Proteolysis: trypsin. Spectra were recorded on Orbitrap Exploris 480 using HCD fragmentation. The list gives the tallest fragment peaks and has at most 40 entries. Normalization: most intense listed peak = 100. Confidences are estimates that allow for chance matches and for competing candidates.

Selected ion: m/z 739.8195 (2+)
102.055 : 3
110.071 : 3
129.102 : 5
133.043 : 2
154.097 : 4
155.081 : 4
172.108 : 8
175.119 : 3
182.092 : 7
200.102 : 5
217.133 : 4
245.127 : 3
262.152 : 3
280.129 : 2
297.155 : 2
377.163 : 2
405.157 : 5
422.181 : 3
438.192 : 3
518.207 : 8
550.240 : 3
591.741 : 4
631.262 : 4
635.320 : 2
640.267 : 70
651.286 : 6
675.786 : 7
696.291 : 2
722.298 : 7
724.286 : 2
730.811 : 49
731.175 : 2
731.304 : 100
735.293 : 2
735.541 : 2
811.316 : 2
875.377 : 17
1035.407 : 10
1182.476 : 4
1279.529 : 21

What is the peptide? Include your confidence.
QAPFC[+57.0215]HSTQC[+57.0215]SR
Confidence in the match: near certain, 99%

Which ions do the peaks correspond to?
imm. H	110.071
imm. C(cam)	133.043
a2	172.108
y1	175.119
b2-18	182.092
b2	200.102
y2-17	245.127
y2	262.152
b3-17	280.129
b3	297.155
y3-17	405.157
y3	422.181
y7(2+)	438.192
y8(2+)	518.207
y4	550.240
y9(2+)	591.741
y10-18(2+)	631.262
y10(2+)	640.267
y5	651.286
y11(2+)	675.786
b6-17	724.286
parent-18(2+)	730.811
parent-17(2+)	731.304
b7-17	811.316
y7	875.377
y8	1035.407
y9	1182.476
y10	1279.529

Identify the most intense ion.
m/z 731.304 is assigned as parent-17(2+), that is, the whole peptide after loss of ammonia.

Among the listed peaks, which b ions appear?
b2 and b3.

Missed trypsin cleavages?
No, none.

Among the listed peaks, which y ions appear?
y1, y2, y3, y4, y5, y7, y8, y9, y10 and y11.